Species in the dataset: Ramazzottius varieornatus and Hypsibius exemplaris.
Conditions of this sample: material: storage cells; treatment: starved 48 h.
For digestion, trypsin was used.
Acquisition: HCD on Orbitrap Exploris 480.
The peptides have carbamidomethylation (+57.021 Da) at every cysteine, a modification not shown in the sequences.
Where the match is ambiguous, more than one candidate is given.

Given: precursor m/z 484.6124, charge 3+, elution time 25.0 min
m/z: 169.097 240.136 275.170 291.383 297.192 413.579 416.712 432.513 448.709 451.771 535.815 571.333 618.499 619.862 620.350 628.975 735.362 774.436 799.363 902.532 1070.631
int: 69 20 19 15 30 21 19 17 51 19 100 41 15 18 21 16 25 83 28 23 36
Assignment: AAAPAPAKPTTTQVK
Match probability: 90%
Formula: C64H110N18O20 | Calculated monoisotopic mass: 1450.8144 Da | Mass error: +0.7 ppm | Bonds covered: 5 of 14 | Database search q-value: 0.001 | From protein: 60S ribosomal protein L4-B (BV898_13113, A0A1W0WBT7) | Residues: 451-465 | Organism: Hypsibius exemplaris | Order not fixed by the main ion series: P6-A7, P9-K15
Assigned peaks: 535.815 = y10 2+, 774.436 = y7, 169.097 = internal AP, 571.333 = y11 2+, 1070.631 = y10, 297.192 = internal PAK, 902.532 = y8, 413.579 = y12 3+, 240.136 = internal AAP, 451.771 = y8 2+, 619.862 = y12 2+